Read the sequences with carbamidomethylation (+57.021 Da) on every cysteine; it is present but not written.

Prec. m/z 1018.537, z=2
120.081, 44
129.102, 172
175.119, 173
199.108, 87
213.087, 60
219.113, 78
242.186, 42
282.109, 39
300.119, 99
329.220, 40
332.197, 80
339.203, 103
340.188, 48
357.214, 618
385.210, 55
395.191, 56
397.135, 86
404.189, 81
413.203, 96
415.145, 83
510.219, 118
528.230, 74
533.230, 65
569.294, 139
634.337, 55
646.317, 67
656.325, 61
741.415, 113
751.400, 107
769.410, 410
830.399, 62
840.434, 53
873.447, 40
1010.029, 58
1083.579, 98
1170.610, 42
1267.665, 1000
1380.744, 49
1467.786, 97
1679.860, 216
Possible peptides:
* KLDPDSIPSPIQVIENDR, very strong, 99%
Modifications: none; Monoisotopic mass: 2035.0586 Da; Share of listed intensity explained: 83%; Backbone bonds with an ion: 12 of 17; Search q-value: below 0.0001; Residues the ladder does not order: K1-L2, P4-D5, P10-I11, Q12-V13, N16-D17
Annotation:
120.081, 44 = n/a
129.102, 172 = n/a
175.119, 173 = y1
199.108, 87 = n/a
213.087, 60 = int DP
219.113, 78 = n/a
242.186, 42 = b2
282.109, 39 = int PDS-H2O
300.119, 99 = int PDS
329.220, 40 = a3
332.197, 80 = n/a
339.203, 103 = b3-H2O
340.188, 48 = b3-NH3
357.214, 618 = b3
385.210, 55 = int SIPS
395.191, 56 = n/a
397.135, 86 = n/a
404.189, 81 = y3
413.203, 96 = int PDSI
415.145, 83 = int DPDS
510.219, 118 = n/a
528.230, 74 = n/a
533.230, 65 = y4
569.294, 139 = b5
634.337, 55 = y11 2+
646.317, 67 = y5
656.325, 61 = b6
741.415, 113 = a7
751.400, 107 = b7-H2O
769.410, 410 = b7
830.399, 62 = n/a
840.434, 53 = y15 2+
873.447, 40 = y7
1010.029, 58 = precursor-NH3 2+
1083.579, 98 = y9
1170.610, 42 = y10
1267.665, 1000 = y11
1380.744, 49 = y12
1467.786, 97 = y13
1679.860, 216 = y15

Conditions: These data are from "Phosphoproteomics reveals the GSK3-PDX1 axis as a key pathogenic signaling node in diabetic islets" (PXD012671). The study's record names Homo sapiens and Mus musculus. The sample: material: pancreatic islets. The digestion used trypsin. The instrument in this experiment was Q Exactive; ions were fragmented by HCD.